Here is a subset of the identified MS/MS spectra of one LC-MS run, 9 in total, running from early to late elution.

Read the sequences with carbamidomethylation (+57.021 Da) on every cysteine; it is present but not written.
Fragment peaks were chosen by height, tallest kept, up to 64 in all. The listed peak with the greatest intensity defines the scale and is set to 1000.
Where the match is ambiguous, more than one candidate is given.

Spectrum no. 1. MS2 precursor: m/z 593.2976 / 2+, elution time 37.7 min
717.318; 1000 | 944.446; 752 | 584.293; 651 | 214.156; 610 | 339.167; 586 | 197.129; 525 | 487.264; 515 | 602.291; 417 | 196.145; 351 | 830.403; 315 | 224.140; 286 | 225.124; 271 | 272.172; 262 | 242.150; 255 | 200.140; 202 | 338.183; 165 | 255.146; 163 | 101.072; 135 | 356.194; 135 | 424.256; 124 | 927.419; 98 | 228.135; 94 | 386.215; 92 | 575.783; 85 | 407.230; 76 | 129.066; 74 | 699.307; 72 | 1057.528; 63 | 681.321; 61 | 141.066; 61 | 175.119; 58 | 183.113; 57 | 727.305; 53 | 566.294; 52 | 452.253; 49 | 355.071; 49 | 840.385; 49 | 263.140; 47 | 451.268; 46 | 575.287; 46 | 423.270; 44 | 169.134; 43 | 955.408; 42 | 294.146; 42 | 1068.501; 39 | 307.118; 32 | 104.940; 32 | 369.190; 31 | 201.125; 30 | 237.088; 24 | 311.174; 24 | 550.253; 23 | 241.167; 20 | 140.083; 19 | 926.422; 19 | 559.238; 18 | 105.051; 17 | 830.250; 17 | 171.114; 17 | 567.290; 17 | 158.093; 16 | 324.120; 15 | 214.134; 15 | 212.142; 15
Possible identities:
  QLNIDDTNPR	0.99
Modified residues: none
Elemental formula: C48H80N16O19
Theoretical neutral mass: 1184.5786 Da
Explained intensity: 71%
Backbone bonds with an ion: 9 of 9
From protein: C-CAP/cofactor C-like domain-containing protein (AXG93_613s1030, A0A176VNS2)
Protein's organism: Marchantia polymorpha
Order taken from the database: none
Peak annotations:
- y1, 175.119
- y2, 272.172
- y3, 386.215
- y4, 487.264
- y5, 602.291
- y6, 717.318
- y7, 830.403
- y8, 944.446
- y9, 1057.528
- b2, 242.150
- b3, 356.194
- y1-NH3, 158.093
- y2-NH3, 255.146
- y3-NH3, 369.190
- y6-H2O, 699.307
- y8-NH3, 927.419
- b2-H2O, 224.140
- b2-NH3, 225.124
- b3-H2O, 338.183
- b3-NH3, 339.167
- b4-H2O, 451.268
- b4-NH3, 452.253
- b5-H2O, 566.294
- b6-H2O, 681.321
- a1, 101.072
- a2, 214.156
- int(LN-CO), 200.140
- int(LN), 228.135

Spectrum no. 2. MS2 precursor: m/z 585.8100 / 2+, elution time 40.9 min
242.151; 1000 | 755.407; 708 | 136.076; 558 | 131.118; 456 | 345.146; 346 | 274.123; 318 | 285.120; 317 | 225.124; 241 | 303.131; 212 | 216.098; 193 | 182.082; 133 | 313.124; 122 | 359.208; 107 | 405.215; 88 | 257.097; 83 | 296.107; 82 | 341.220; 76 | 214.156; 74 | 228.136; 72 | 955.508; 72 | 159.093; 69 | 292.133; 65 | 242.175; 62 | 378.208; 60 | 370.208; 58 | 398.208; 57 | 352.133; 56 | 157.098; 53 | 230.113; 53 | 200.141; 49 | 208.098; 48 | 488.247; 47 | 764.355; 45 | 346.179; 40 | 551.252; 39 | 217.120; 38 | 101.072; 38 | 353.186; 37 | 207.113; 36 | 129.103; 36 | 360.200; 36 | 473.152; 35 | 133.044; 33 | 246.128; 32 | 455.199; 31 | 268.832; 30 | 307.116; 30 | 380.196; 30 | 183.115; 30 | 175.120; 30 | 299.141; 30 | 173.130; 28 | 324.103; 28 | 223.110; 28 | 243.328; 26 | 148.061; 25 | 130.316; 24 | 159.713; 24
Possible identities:
  TNSLPAVEPSR	0.99
Modified residues: none
Elemental formula: C49H83N15O18
Theoretical neutral mass: 1169.6041 Da
Explained intensity: 27%
Backbone bonds with an ion: 6 of 10
Order taken from the database: T1-N2, P5-V7, P9-S10
Peak annotations:
- y1, 175.120
- y3, 359.208
- y4, 488.247
- y7, 755.407
- y7 2+, 378.208
- y9, 955.508
- b2, 216.098
- b3, 303.131
- b3-H2O, 285.120
- b4-H2O, 398.208

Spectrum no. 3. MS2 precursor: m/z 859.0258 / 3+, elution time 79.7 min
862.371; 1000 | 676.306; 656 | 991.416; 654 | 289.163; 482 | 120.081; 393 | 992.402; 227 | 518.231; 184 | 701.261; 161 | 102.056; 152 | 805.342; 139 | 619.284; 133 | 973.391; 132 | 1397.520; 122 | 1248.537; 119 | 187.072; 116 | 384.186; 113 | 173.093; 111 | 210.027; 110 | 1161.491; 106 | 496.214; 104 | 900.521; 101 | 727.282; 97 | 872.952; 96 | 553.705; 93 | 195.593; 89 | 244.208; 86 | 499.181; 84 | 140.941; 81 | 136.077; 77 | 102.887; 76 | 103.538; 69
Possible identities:
  TGNSSSMAGSNGEFSGIEGEGTNDNR	0.90
Modified residues: none
Elemental formula: C99H155N33O46S
Theoretical neutral mass: 2574.0525 Da
Explained intensity: 73%
Backbone bonds with an ion: 9 of 25
Order taken from the database: T1-F14, G16-I17, N23-D24, N25-R26
Peak annotations:
- y2, 289.163
- y4, 518.231
- y5, 619.284
- y6, 676.306
- y7, 805.342
- y8, 862.371
- y9, 991.416
- y9 2+, 496.214
- y11, 1161.491
- y12, 1248.537
- y9-H2O, 973.391
- b15-NH3, 1397.520
- int(GE), 187.072
- E immonium, 102.056
- F immonium, 120.081

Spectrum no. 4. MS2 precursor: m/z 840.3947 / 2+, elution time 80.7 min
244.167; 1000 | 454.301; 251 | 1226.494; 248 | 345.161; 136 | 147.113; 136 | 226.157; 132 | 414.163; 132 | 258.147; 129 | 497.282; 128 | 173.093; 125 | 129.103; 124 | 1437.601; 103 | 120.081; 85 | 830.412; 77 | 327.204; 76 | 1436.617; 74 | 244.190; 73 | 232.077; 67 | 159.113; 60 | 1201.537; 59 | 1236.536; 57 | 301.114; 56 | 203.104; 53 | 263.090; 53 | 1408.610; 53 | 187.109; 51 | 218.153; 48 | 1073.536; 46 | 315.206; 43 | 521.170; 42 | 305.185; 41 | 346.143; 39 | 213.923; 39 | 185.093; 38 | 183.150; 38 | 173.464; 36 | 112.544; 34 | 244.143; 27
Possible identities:
  [+42.0106]-AANDLEGHSSSDPIPK	0.90
Modified residues: acetylation on the N-terminus
Elemental formula: C70H110N20O28
Theoretical neutral mass: 1678.7798 Da
Explained intensity: 55%
Backbone bonds with an ion: 5 of 15
From protein: Nudix hydrolase domain-containing protein (AXG93_1617s1230, A0A176W6P6)
Protein's organism: Marchantia polymorpha
Order taken from the database: A1-A2, N3-D4, L5-D12, P13-I14
Peak annotations:
- y1, 147.113
- y2, 244.167
- y4, 454.301
- b2, 185.093
- b4, 414.163
- b12, 1226.494
- b14, 1436.617
- y1-H2O, 129.103
- y2-H2O, 226.157
- int(AND), 301.114

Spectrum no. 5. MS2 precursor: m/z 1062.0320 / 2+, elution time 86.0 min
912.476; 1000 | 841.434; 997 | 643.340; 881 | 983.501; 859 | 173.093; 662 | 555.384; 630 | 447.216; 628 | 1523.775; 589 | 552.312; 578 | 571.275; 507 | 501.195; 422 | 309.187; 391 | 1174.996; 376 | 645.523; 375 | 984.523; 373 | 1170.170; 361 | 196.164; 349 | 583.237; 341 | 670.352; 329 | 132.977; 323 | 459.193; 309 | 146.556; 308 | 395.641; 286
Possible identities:
  AEDNAVAAAEVVAAPTPVENGK	0.90
Modified residues: none
Elemental formula: C90H147N25O34
Theoretical neutral mass: 2122.0542 Da
Explained intensity: 54%
Backbone bonds with an ion: 7 of 21
From protein: Nucleolar protein 56 (AXG93_2415s1090, A0A176VUP9)
Protein's organism: Marchantia polymorpha
Order taken from the database: A1-A5, A7-V12, P15-T16, P17-V18, E19-K22
Peak annotations:
- y4, 447.216
- y6, 643.340
- y8, 841.434
- y9, 912.476
- y10, 983.501
- y16, 1523.775
- b5, 501.195
- b6-NH3, 583.237
- a2, 173.093

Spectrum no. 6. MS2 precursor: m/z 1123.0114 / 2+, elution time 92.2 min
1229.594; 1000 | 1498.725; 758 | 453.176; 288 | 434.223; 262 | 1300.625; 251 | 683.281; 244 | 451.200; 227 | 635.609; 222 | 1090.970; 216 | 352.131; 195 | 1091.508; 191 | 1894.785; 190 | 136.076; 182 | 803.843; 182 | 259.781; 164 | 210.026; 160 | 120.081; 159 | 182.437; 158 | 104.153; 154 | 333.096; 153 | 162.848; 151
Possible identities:
  MGYTFM[+15.9949]PTAPNVEEGAVEASK	0.90
Modified residues: oxidation on M6
Elemental formula: C97H149N23O34S2
Theoretical neutral mass: 2244.0079 Da
Explained intensity: 61%
Backbone bonds with an ion: 6 of 20
Order taken from the database: M1-Y3, F5-M6, P7-T8, P10-V17, E18-K21
Peak annotations:
- y4, 434.223
- y12, 1229.594
- y13, 1300.625
- y15, 1498.725
- b3, 352.131
- b4, 453.176
- b6-CH4SO, 683.281
- F immonium, 120.081
- Y immonium, 136.076

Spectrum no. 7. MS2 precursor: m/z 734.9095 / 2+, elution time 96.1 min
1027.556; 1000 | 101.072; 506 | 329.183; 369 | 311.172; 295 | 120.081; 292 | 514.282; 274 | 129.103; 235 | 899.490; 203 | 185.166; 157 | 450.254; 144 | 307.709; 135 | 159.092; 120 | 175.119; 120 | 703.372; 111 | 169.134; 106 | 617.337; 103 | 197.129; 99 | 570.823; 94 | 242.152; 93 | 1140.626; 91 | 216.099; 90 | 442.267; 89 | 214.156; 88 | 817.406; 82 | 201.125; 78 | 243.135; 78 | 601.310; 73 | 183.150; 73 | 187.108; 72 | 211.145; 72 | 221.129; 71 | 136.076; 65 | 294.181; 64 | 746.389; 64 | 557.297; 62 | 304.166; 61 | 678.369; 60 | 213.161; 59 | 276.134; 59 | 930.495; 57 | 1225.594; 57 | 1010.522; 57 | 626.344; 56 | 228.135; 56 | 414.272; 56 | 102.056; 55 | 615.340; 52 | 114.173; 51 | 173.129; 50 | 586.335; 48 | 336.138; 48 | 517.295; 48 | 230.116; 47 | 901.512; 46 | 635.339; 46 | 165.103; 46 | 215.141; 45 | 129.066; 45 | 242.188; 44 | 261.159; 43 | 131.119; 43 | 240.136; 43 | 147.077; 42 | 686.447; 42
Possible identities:
  ISQLPLAEGKQER	0.99
Modified residues: none
Elemental formula: C63H109N19O21
Theoretical neutral mass: 1467.8045 Da
Explained intensity: 54%
Backbone bonds with an ion: 9 of 12
From protein: Adenosine kinase (AXG93_48s1130, A0A176VX86)
Protein's organism: Marchantia polymorpha
Order taken from the database: L6-A7, G9-Q11
Peak annotations:
- y1, 175.119
- y2, 304.166
- y5, 617.337
- y6, 746.389
- y8, 930.495
- y9, 1027.556
- y9 2+, 514.282
- y10 2+, 570.823
- y12 2+, 678.369
- b2, 201.125
- b3, 329.183
- b4, 442.267
- y9-NH3, 1010.522
- y11-NH3 2+, 626.344
- b3-H2O, 311.172
- a2, 173.129
- a4, 414.272
- int(LP-CO), 183.150
- int(LP), 211.145
- int(QL-CO), 214.156
- int(SQ), 216.099
- int(QL), 242.152
- Q immonium, 101.072
- E immonium, 102.056

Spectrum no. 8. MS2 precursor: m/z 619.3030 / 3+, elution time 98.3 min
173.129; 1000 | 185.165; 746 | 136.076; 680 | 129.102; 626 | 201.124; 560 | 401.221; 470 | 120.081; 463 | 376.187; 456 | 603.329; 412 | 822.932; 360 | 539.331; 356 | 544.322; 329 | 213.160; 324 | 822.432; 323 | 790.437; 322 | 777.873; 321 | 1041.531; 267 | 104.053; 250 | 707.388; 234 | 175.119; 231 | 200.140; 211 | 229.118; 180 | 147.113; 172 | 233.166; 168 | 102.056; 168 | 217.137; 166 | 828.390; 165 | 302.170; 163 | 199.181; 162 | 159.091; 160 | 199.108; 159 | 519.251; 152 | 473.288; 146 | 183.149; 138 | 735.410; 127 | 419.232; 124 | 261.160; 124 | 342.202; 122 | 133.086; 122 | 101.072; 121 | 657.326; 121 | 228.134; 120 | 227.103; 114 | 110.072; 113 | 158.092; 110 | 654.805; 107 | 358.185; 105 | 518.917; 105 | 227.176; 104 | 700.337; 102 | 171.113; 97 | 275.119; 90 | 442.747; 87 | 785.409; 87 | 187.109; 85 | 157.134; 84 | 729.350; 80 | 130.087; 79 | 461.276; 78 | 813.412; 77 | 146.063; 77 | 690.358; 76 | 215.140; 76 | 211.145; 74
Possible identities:
  SITPEEAEDVKFFSEK	0.90
Modified residues: none
Elemental formula: C83H126N18O30
Theoretical neutral mass: 1854.8887 Da
Explained intensity: 31%
Backbone bonds with an ion: 7 of 15
From protein: Uncharacterized protein (AXG93_815s1620, A0A176W0C1)
Protein's organism: Marchantia polymorpha
Order taken from the database: S1-I2, E5-D9, F12-E15
Peak annotations:
- y1, 147.113
- y5, 657.326
- y6, 785.409
- y7 2+, 442.747
- y12 2+, 729.350
- y13 2+, 777.873
- y13 3+, 518.917
- y14 2+, 828.390
- b2, 201.124
- b3, 302.170
- y1-H2O, 129.102
- y1-NH3, 130.087
- a2, 173.129
- E immonium, 102.056
- F immonium, 120.081
- y13 3+ isotope, 519.251

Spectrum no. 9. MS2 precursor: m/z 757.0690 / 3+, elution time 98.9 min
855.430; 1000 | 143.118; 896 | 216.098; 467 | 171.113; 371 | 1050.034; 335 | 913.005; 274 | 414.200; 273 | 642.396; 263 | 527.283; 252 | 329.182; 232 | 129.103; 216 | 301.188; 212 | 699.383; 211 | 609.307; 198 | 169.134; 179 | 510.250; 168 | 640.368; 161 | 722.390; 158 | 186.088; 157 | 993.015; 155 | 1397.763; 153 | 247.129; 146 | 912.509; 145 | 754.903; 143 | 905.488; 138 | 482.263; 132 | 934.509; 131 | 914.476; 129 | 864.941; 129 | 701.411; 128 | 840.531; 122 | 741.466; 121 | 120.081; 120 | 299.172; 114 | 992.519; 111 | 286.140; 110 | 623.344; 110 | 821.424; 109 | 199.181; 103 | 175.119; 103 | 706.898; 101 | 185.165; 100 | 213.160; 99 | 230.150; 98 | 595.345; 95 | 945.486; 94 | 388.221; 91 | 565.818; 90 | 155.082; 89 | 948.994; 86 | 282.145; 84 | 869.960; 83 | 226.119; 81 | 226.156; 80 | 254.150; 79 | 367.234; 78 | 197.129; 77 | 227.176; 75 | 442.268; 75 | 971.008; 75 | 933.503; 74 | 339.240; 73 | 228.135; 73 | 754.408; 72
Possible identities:
  TNILVSEEDEDAIVVPEKLR	0.90
Modified residues: none
Elemental formula: C98H165N25O36
Theoretical neutral mass: 2268.1849 Da
Explained intensity: 19%
Backbone bonds with an ion: 9 of 19
From protein: Fructose-1,6-bisphosphatase, cytosolic (AXG93_4491s1030, A0A176WS00)
Protein's organism: Marchantia polymorpha
Order taken from the database: T1-N2, E7-I13, P16-L19
Peak annotations:
- y1, 175.119
- y5, 642.396
- y6, 741.466
- y7, 840.531
- y14 2+, 821.424
- y15 2+, 864.941
- y16 2+, 914.476
- y17 2+, 971.008
- b2, 216.098
- b3, 329.182
- b4, 442.268
- a3, 301.188

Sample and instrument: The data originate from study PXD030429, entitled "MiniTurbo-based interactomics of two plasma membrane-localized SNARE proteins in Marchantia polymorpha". Sample from Marchantia polymorpha. Digest: trypsin. The mass spectrometer used was Q Exactive, with HCD as the fragmentation method.